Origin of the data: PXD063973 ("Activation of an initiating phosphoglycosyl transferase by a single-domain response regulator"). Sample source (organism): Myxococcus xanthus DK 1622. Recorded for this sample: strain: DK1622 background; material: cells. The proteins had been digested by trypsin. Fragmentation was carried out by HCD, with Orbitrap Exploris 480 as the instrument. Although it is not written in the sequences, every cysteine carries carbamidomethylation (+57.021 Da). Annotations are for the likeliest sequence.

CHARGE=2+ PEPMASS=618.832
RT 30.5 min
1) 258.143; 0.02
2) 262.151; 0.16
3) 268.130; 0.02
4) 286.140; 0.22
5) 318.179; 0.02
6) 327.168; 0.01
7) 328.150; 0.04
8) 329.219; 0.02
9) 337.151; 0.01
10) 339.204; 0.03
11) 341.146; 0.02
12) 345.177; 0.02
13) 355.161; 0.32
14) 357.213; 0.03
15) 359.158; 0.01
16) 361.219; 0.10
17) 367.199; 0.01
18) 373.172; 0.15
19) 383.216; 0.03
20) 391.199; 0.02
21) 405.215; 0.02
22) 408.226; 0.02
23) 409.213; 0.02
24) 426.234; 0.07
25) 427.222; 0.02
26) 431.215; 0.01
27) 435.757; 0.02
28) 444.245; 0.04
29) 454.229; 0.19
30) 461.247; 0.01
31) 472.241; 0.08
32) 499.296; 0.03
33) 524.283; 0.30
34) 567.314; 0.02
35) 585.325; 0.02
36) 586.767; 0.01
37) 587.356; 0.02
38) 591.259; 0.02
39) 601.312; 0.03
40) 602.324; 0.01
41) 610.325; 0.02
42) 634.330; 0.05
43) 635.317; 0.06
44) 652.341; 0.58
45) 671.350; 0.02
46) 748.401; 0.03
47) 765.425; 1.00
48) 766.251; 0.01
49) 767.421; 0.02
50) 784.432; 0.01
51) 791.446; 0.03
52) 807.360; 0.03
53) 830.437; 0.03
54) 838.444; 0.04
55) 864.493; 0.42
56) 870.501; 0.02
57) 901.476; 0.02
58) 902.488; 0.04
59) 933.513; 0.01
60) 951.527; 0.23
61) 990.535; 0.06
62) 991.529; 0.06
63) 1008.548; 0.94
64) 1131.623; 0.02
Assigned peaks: 262.15 (y2); 361.22 (y3); 524.28 (y4); 652.34 (y5); 765.43 (y6); 383.22 (y6^2); 864.49 (y7); 951.53 (y8); 1008.55 (y9); 286.14 (b3); 373.17 (b4); 472.24 (b5); 585.33 (b6); 634.33 (y5-H2O); 635.32 (y5-NH3); 748.40 (y6-NH3); 933.51 (y8-H2O); 990.54 (y9-H2O); 991.53 (y9-NH3); 268.13 (b3-H2O); 355.16 (b4-H2O); 454.23 (b5-H2O); 567.31 (b6-H2O); 258.14 (a3); 345.18 (a4); 444.25 (a5); 610.33 (precursor-NH3^2); 357.21 (internal LGSV); 391.20 (internal QYV); 405.22 (internal IQY)
Call: DLGSVIQYVSR - very high
Molecular formula: C54H89N15O18; Theoretical neutral mass: 1235.6510 Da; Explained intensity: 87%; Backbone bonds with an ion: 8 of 10; Order not fixed by the main ion series: D1-L2, S10-R11